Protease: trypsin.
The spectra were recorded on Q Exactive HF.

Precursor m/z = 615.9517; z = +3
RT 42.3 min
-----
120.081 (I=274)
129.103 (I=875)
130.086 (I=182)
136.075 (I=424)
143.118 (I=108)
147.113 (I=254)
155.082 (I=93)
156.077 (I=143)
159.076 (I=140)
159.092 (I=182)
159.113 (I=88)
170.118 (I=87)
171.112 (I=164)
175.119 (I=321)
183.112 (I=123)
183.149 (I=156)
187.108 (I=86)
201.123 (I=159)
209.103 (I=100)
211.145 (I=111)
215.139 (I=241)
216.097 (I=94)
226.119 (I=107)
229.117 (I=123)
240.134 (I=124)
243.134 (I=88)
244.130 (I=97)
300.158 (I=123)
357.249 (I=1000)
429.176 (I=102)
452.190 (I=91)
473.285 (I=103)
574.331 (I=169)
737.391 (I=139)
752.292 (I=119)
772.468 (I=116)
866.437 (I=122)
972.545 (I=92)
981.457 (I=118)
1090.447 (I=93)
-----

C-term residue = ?
Arginine, symbol R.

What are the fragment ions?
136.075 immonium Y
175.119 y1
209.103 b2
452.190 b4
473.285 y4
574.331 y5
737.391 y6
752.292 b7
866.437 y7
981.457 y8

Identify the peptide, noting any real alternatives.
HAENEGNLDEYTALNR
Match probability: 0.99